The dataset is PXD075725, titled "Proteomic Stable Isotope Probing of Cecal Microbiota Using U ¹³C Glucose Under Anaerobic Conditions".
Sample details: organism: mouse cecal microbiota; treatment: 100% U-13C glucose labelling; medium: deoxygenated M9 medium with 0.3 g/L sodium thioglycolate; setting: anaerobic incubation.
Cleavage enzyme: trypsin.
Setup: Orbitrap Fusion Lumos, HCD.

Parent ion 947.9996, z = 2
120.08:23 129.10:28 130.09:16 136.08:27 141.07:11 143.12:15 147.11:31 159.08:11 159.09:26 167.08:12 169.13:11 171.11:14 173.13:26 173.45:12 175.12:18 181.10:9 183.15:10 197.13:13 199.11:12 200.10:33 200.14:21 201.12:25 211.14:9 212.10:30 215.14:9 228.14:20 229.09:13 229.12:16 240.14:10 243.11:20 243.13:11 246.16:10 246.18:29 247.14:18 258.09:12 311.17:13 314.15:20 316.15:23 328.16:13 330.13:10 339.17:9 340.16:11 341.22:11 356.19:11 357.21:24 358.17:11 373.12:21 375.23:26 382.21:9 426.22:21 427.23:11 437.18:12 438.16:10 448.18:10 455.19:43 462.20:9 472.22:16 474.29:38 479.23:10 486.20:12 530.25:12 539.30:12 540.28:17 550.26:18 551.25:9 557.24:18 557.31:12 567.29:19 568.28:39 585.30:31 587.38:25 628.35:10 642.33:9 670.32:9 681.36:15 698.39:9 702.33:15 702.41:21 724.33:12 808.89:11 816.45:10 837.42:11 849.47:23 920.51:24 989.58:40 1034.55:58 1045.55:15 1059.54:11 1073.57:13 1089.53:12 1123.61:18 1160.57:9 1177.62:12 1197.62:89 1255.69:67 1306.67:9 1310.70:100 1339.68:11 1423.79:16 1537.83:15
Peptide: GTAQNILYNAFDIVEVK
How sure: almost certain
Also possible: -
PTMs: none | Chemical formula: C86H135N21O27 | Error: +0.5 ppm | Matched intensity: 56% | Cleavages seen: 14 of 16 | Neutral mass: 1893.985 Da | Residues the ladder does not order: G1-T2, A3-Q4
Peak assignments: 147.11 = y1 | 246.18 = y2 | 375.23 = y3 | 474.29 = y4 | 587.38 = y5 | 702.41 = y6 | 849.47 = y7 | 920.51 = y8 | 1034.55 = y9 | 1197.62 = y10 | 1310.70 = y11 | 1423.79 = y12 | 1537.83 = y13 | 159.08 = b2 | 358.17 = b4 | 472.22 = b5 | 585.30 = b6 | 698.39 = b7 | 129.10 = y1-18 | 130.09 = y1-17 | 357.21 = y3-18 | 141.07 = b2-18 | 212.10 = b3-18 | 340.16 = b4-18 | 455.19 = b5-17 | 567.29 = b6-18 | 568.28 = b6-17 | 681.36 = b7-17 | 557.31 = a6 | 200.10 = int AQ | 200.14 = int NI-28 | 201.12 = int DI-28 | 228.14 = int NI | 229.12 = int DI | 243.11 = int QN | 314.15 = int AQN | 341.22 = int NIL | 356.19 = int QNI | 427.23 = int AQNI | 448.18 = int NAFD | 120.08 = imm. F | 136.08 = imm. Y